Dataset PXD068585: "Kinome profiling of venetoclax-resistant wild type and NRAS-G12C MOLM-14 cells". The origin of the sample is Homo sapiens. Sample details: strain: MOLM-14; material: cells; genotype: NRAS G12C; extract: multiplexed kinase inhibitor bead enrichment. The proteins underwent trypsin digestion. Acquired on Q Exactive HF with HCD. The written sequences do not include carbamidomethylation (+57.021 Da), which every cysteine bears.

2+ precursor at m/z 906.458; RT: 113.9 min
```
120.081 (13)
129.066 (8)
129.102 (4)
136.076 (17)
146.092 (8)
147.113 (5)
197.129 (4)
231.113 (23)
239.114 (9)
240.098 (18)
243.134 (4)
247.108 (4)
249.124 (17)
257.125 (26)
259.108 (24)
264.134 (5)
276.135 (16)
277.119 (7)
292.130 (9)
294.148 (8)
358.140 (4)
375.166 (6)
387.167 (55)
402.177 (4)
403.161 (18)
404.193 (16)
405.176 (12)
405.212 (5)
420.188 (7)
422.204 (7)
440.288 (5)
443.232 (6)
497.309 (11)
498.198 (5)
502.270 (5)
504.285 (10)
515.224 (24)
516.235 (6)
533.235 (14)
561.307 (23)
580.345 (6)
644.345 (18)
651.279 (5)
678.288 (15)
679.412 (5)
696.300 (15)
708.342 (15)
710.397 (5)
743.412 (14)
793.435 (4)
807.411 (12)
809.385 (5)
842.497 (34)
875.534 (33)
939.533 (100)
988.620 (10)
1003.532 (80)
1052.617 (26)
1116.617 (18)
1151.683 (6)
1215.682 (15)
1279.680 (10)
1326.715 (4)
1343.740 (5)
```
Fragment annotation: 939.53 y9-CH4SO+, 1003.53 y9+, 387.17 b3-H2O+, 1052.62 y10-CH4SO+, 257.13 int QQ, 259.11 b2-H2O+, 515.22 b4-H2O+, 561.31 y5+, 1116.62 y10+, 644.35 y6-CH4SO+, 249.12 a2+, 136.08 imm Y, 276.14 int FQ, 404.19 int FQQ, 708.34 y6+, 1215.68 y11-CH4SO+, 678.29 b5-H2O+, 696.30 b5+, 533.24 b4+, 743.41 y7-CH4SO+, 120.08 imm F, 807.41 y7+, 405.18 b3+, 497.31 y5-CH4SO+, 1279.68 y11+, 504.29 y4+, 292.13 int QY, 294.15 y2+, 420.19 int QQY, 277.12 b2+, 443.23 int PVVM[+15.9949], 264.13 int QY-CO, 147.11 y1+, 440.29 y4-CH4SO+, 809.39 b6+, 405.21 int QYL, 1343.74 y12-CH4SO+, 502.27 y9++, 197.13 int PV, 129.10 y1-H2O+
Sequences that fit: {"EFQQYLPVVM[+15.9949]GPLM[+15.9949]K": "very strong, 99%"}
Modifications: oxidation on M10 and oxidation on M14
Bonds covered: 11 of 14